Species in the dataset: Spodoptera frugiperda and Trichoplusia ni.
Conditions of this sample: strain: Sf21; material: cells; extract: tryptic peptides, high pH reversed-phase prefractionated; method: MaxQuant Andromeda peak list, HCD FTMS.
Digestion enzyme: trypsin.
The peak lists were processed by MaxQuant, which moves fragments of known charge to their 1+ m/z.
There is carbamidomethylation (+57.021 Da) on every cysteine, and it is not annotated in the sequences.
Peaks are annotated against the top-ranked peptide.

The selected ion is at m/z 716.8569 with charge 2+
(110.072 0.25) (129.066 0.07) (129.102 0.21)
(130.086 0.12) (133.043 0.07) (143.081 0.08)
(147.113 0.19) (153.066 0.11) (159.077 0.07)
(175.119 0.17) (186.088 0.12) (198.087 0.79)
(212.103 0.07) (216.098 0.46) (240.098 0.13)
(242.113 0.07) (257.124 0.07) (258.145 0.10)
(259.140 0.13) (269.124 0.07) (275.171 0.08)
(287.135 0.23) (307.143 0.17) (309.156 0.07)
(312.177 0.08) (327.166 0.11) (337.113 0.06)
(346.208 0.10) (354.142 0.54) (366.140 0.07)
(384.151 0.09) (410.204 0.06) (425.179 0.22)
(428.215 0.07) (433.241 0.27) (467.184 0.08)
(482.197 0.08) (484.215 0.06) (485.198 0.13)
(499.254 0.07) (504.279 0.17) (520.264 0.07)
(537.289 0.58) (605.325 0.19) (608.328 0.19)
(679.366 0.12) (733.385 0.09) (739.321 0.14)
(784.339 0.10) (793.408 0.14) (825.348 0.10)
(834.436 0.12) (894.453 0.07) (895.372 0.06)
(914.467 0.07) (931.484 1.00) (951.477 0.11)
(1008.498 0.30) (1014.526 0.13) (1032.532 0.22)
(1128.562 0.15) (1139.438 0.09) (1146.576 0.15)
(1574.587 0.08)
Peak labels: y1-H2O+ 129.10; y1-NH3+ 130.09; internal AA 143.08; y1+ 147.11; internal SA 159.08; internal AN 186.09; b3-H2O+ 198.09; b3+ 216.10; internal AAN 257.12; y2-NH3+ 258.15; a4+ 259.14; b4-H2O+ 269.12; y2+ 275.17; b4+ 287.14; internal PTQ-H2O 309.16; internal PTQ 327.17; y3+ 346.21; b5-NH3+ 384.15; internal TPTQ 428.22; y4+ 433.24; b6-H2O+ 484.22; b6-NH3+ 485.20; internal PTQTA 499.25; y5+ 504.28; y6+ 605.33; y7+ 733.39; y8+ 834.44; y9-NH3+ 914.47; y9+ 931.48; y10-H2O+ 1014.53; y10+ 1032.53; y11-H2O+ 1128.56; y11+ 1146.58
Assignment: GSAANTPTQTASAQK
P(correct): 0.99
Other contenders: -
Modifications: none
Elemental formula: C57H97N19O24
Precursor mass error: +2.7 ppm
Explained intensity: 57%
Bonds covered: 12 of 14
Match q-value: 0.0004
Measured neutral mass: 1431.699 Da
Residues whose order the peaks leave open: G1-A3